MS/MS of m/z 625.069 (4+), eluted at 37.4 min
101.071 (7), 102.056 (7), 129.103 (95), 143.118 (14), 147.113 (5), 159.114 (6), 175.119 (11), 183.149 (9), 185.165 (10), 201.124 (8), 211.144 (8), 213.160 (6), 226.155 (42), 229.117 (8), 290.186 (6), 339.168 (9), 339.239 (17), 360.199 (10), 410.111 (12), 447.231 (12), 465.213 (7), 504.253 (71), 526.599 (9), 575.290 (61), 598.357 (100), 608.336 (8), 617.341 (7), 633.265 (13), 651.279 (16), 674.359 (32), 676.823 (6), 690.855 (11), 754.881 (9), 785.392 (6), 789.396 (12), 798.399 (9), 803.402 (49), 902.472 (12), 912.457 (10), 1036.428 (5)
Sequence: PKPLKPPC(+57.02)DLSM(+15.99)QSVEVAGSGGAR
Certainty: almost certain, 98%
Chemical formula: C105H177N31O35S2
Theoretical neutral mass: 2496.2465 Da
Bonds covered: 12 of 23
Source protein: Long-chain-fatty-acid--CoA ligase 1 (ACSL1, P33121)
Position in protein: 48-71
Assigned peaks: 504.253 is y6, 575.290 is y7, 803.402 is y9, 226.155 is b2, 674.359 is y8, 339.239 is int. KPL, 447.231 is y5, 902.472 is y10, 789.396 is b14-H2O++, 175.119 is y1, 690.855 is b12++, 360.199 is y4, 912.457 is b16++, 798.399 is b14++, 183.149 is int. PL-CO, 754.881 is b13++, 608.336 is b11-H2O++, 211.144 is int. PL, 201.124 is int. LS, 229.117 is int. DL, 101.071 is immonium Q, 102.056 is immonium E, 617.341 is b11++, 785.392 is y9-H2O

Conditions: The analysed material came from Homo sapiens. Sample details: material: liver tissue; method: LC-MS/MS, Q Exactive HF. Protease for the digest: trypsin. Spectra were acquired by HCD fragmentation.